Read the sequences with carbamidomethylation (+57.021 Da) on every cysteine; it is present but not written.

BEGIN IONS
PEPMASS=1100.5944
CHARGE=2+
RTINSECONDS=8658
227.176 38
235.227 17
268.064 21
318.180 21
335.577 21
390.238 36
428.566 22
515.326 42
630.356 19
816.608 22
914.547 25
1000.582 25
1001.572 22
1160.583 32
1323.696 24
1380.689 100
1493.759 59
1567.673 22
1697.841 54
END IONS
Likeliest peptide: LLYIGFLGYCSGLIDNLIR
P(correct): 99%
PTMs: only the fixed ones | Formula: C103H162N24O27S | Share of listed intensity explained: 67% | Cleavages seen: 9 of 18 | Observed mass: 2199.174 Da | Order taken from the database: G5-F6, Y9-C10, S11-I14, N16-R19
Peaks accounted for: y4 at 515.326, y5 at 630.356, y9 at 1000.582, y11 at 1323.696, y12 at 1380.689, y13 at 1493.759, y15 at 1697.841, b2 at 227.176, b3 at 390.238, int(IGF) at 318.180

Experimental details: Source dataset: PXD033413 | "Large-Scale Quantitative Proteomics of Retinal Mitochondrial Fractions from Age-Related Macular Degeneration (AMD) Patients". The material is from Homo sapiens. Experimental condition: material: retinal pigment epithelium, organelle-enriched fraction; clinical group: no AMD (Minnesota Grading System stage 1). The protease here was trypsin. The instrument was Orbitrap Fusion Lumos.